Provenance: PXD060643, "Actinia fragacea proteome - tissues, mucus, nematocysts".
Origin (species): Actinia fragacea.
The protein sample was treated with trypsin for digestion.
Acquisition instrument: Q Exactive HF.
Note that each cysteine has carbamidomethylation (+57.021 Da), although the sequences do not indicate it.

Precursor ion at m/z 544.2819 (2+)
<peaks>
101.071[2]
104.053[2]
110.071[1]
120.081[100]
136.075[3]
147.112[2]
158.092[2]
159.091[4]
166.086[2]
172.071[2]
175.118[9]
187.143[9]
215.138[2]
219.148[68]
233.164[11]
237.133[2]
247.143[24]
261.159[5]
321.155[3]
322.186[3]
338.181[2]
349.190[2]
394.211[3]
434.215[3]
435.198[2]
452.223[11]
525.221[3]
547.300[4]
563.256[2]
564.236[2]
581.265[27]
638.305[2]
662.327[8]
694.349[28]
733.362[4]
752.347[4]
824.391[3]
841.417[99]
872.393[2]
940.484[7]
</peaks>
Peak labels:
y1+ +R	175.118
y2+ +Y	338.181
y3+ +N	452.223
y4+ +E	581.265
y5+ +L	694.349
y6+ +F	841.417
y7+ +V	940.484
b2+ +FV	247.143
b3+ +F	394.211
y1-NH3+	158.092
y2-NH3+	321.155
y3-NH3+	435.198
y4-H2O+	563.256
y4-NH3+	564.236
y6-NH3+	824.391
a2+	219.148
internal-FL-CO	233.164
internal-FL	261.159
immonium F	120.081
immonium Y	136.075
Peptide: FVFLENYR (near certain)
Elemental formula: C53H74N12O13 | Calculated mass: 1086.5498 Da | Precursor error: -0.5 ppm | Explained intensity: 87% | Bonds covered: 7 of 7 | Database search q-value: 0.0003 | Protein match: Alpha-1,4 glucan phosphorylase (LOC116296092, A0A6P8HU41) | Order not shown by the fragments: none
Likely co-fragmented peptide: VHACGLNFADLMQR (3+), giving b2+ 237.133, y3+ 434.215, b5+ 525.221, y4+ 547.300, b6+ 638.305, y5+ 662.327, y6+ 733.362, b7+ 752.347